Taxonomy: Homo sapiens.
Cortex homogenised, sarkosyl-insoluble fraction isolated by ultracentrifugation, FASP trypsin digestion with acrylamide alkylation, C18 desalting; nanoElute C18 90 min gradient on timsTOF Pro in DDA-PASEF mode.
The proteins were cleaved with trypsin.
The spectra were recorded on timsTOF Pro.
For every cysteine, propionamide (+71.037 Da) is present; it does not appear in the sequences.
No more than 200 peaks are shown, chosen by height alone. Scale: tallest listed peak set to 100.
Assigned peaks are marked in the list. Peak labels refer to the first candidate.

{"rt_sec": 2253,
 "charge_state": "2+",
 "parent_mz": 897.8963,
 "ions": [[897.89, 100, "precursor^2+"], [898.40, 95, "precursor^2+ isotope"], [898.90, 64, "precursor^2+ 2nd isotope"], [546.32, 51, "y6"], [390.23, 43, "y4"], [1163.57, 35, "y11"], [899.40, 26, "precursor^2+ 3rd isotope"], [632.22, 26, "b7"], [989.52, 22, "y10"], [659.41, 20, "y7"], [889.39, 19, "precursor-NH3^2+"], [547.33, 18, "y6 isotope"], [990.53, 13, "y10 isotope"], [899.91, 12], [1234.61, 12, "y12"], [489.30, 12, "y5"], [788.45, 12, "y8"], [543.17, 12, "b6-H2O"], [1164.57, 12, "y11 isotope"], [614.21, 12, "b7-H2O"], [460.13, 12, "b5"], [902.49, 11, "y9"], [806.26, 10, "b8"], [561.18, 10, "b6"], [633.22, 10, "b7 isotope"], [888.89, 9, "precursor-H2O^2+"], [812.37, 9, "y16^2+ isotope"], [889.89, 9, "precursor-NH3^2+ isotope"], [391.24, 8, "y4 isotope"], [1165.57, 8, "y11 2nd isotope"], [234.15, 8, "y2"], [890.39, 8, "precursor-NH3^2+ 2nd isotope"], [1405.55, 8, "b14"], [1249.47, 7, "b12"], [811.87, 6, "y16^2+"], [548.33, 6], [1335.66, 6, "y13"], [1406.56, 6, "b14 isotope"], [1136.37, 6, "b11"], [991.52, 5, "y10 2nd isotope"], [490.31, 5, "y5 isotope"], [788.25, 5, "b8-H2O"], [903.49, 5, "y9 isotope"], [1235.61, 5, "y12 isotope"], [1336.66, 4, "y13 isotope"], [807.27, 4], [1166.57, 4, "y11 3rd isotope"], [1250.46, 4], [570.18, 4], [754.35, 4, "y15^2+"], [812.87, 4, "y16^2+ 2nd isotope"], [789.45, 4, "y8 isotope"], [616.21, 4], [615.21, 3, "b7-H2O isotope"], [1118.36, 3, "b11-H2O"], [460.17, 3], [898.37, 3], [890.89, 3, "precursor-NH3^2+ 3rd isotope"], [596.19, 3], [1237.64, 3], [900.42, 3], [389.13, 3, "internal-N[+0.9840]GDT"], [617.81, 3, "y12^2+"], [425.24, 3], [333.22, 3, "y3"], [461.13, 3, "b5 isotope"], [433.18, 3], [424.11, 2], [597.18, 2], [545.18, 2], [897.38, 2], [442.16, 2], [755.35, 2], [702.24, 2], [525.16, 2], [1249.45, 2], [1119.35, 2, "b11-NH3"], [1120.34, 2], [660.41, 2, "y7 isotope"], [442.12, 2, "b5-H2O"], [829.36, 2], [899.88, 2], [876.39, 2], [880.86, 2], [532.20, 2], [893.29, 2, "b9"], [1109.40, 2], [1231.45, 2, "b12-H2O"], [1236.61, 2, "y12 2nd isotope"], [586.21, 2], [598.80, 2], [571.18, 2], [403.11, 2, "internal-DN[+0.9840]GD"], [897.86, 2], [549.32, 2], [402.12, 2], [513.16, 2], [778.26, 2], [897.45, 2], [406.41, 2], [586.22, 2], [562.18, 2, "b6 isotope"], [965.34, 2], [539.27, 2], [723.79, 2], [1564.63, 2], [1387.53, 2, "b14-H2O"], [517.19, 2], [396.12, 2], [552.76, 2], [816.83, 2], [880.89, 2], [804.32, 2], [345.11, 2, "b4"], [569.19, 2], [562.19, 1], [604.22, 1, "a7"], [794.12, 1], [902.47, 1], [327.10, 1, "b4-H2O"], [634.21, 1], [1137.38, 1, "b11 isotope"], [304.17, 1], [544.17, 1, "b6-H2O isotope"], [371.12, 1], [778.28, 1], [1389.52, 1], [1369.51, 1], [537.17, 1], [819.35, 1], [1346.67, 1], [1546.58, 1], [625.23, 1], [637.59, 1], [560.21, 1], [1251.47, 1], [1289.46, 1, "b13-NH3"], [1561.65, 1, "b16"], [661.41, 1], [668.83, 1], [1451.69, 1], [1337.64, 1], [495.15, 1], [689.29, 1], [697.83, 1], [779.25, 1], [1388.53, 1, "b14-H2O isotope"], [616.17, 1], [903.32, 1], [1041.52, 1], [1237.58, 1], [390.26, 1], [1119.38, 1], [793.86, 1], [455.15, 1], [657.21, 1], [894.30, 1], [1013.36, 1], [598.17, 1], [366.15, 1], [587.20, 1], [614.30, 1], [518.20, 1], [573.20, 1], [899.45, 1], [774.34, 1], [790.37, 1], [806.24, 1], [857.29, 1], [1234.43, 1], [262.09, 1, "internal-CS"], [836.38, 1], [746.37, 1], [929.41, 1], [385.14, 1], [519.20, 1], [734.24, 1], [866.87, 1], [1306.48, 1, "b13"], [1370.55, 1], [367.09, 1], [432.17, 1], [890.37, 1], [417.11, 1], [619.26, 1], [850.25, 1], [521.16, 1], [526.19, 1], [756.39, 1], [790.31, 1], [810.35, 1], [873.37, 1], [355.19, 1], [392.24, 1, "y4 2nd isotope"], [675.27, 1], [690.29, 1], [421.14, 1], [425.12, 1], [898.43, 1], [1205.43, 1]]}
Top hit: GDN[+0.9840]GDTACSNEIGVGVSK
Conf.: 0.98
Formula: C70H115N21O32S
Bond coverage: 15 of 17
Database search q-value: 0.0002
Source protein: Fibrillin-1 (FBN1, P35555)
Location: 1542-1559
Taxon: Homo sapiens
Observed mass: 1793.778 Da
Order taken from the database: G1-D2, S17-K18